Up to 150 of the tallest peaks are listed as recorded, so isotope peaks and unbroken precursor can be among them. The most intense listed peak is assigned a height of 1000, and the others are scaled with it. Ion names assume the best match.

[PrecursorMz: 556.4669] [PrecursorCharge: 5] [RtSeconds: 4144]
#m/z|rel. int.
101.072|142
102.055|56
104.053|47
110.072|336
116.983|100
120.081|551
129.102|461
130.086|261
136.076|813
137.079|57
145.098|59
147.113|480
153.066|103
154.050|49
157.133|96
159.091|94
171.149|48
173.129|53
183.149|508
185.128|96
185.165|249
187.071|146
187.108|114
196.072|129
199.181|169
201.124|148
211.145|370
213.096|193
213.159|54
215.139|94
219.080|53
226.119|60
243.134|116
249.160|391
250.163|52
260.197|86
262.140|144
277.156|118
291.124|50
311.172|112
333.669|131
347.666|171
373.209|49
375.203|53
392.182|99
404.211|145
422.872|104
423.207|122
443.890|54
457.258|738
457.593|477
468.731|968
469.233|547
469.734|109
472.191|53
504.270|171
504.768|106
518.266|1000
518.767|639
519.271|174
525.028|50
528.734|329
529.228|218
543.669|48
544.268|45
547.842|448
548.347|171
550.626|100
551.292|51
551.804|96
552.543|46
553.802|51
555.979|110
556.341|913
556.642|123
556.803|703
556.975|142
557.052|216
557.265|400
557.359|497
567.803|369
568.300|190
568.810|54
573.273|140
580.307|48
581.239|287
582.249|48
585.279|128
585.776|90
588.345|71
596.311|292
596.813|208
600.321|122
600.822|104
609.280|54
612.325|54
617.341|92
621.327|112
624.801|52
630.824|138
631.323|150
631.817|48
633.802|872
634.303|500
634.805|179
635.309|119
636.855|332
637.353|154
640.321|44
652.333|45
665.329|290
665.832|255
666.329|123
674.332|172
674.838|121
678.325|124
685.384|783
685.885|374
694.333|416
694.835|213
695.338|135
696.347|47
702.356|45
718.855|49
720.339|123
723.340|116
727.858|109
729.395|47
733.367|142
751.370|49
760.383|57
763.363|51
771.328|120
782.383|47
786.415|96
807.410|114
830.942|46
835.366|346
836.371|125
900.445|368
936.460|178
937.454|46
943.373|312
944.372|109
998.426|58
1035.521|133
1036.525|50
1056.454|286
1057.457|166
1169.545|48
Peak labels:
- b9++, 518.266
- b8++, 468.731
- y11++, 633.802
- b9++ isotope, 518.767
- b8++ isotope, 469.233
- internal PL-CO, 183.149
- y11++ isotope, 634.303
- y1, 147.113
- y1-H2O, 129.102
- b6, 694.333
- internal PL, 211.145
- b10++, 567.803
- imm H, 110.072
- y9++, 528.734
- y8, 943.373
- b11++, 596.311
- b5, 581.239
- y9, 1056.454
- y1-NH3, 130.086
- b11++ isotope, 596.813
- b10++ isotope, 568.300
- y11++ 2nd isotope, 634.805
- b8, 936.460
- b9++ 2nd isotope, 519.271
- b13-H2O++, 674.332
- b6++, 347.666
- y9 isotope, 1057.457
- b12-NH3++, 631.323
- b7++, 404.211
- y2, 262.140
- y20+++, 733.367
- imm Q, 101.072
- b12-H2O++, 630.824
- b6 isotope, 695.338
- b9, 1035.521
- y10++, 585.279
- a6, 666.329
- y11+++ isotope, 423.207
- b13-H2O++ isotope, 674.838
- y6, 771.328
- y11++ 3rd isotope, 635.309
- internal IE, 243.134
- b7, 807.410
- b8++ 2nd isotope, 469.734
- y8 isotope, 944.372
- y11+++, 422.872
- internal IE-CO, 215.139
- y10++ isotope, 585.776
- imm E, 102.055
- y8++, 472.191
- y11-H2O++, 624.801
- b5++, 291.124
- b9 isotope, 1036.525
- y10, 1169.545
- prec-CH4SO^5, 543.669
- b6 2nd isotope, 696.347
- imm M, 104.053
Suggested sequence: DGRDHIIEVVGSSM[Oxidation]PLIGDHQDEDK
How sure: firm, 99%
Could also be: none found
Modified residues: oxidation on M14; Chemical formula: C115H184N34O44S; Error: +2.0 ppm; Matched intensity: 46%; Backbone bonds with an ion: 14 of 24; Precursor neutral mass: 2777.298 Da; Stretches of unproven order: D1-H5, S12-M14, G18-D19, H20-E23

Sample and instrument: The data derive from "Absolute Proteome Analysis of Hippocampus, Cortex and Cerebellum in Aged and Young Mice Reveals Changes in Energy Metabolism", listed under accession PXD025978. Source organism: Mus musculus. Sample conditions: strain: C57BL/10J; extract: SDS lysate, MED FASP LysC and trypsin digest. Digestion: trypsin. Fragmentation: HCD; instrument: Q Exactive HF.